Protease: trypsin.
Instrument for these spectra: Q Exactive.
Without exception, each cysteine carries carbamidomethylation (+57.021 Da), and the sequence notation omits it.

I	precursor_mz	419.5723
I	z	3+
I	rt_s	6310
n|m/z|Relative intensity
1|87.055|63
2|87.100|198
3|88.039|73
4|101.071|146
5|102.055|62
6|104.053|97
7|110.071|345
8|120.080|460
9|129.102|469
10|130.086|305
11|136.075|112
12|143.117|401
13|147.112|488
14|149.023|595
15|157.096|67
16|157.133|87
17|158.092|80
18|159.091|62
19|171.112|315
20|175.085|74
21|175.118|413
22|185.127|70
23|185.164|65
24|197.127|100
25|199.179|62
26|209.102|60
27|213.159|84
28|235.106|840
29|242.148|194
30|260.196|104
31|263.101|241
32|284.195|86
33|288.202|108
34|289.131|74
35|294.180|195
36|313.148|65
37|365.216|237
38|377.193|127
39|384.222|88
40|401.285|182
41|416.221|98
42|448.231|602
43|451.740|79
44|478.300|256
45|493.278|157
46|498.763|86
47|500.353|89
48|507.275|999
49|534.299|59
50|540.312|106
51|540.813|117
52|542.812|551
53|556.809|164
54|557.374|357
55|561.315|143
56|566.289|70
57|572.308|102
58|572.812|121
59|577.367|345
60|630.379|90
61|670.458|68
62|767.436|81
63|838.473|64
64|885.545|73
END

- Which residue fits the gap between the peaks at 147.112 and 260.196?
  The step is 113.084; leucine or isoleucine (L/I) has residue mass 113.084 and matches it.

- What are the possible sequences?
  LGALAHM[Oxidation]SSLLK (0.99)

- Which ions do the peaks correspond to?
  147.112 (y1) | 260.196 (y2) | 416.221 (y7^2) | 451.740 (y8^2) | 572.308 (y11^2) | 171.112 (b2) | 242.148 (b3) | 129.102 (y1-H2O) | 130.086 (y1-NH3) | 630.379 (y6-CH4SO) | 767.436 (y7-CH4SO) | 384.222 (y7-CH4SO^2) | 838.473 (y8-CH4SO) | 540.312 (y11-CH4SO^2) | 143.117 (a2) | 104.053 (M immonium) | 110.071 (H immonium) | 540.813 (y11-CH4SO^2 13C) | 572.812 (y11^2 13C)

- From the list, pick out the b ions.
  b2 and b3.